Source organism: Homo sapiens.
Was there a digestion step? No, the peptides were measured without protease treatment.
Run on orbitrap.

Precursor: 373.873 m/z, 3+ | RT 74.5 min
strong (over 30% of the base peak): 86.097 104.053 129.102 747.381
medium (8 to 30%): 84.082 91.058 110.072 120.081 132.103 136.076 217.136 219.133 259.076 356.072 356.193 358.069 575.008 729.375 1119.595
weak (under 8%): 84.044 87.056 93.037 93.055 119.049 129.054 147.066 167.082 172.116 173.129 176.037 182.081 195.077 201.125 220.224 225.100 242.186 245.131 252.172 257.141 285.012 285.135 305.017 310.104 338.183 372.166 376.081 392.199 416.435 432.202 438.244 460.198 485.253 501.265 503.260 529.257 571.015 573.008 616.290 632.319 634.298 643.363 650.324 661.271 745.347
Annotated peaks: y1 (132.103) | y2 (219.133) | y3 (356.193) | y4 (503.260) | y5 (650.324) | y6 (747.381) | y7++ (438.244) | b2 (245.131) | y2-H2O (201.125) | y3-H2O (338.183) | y4-H2O (485.253) | y5-H2O (632.319) | y6-H2O (729.375) | a2 (217.136) | precursor (1119.595) | int(HS) (225.100) | int(IK) (242.186) | int(FH-CO) (257.141) | int(FH) (285.135) | int(FHS) (372.166) | int(PFF) (392.199) | int(FFH) (432.202) | int(PFFH) (529.257) | int(PFFHS) (616.290) | imm. K-NH3 (84.082) | imm. L/I (86.097) | imm. M (104.053) | imm. H (110.072) | imm. F (120.081)
Best hit: MIKPFFHSL (99%)
Formula: C55H82N12O11S
Calculated monoisotopic mass: 1118.5947 Da
Bonds covered: 7 of 8
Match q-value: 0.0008
Protein match: Thioredoxin (TXN, P10599)
Position in protein: 37-45
Species: Homo sapiens
Observed mass: 1118.597 Da
Order not shown by the fragments: M1-I2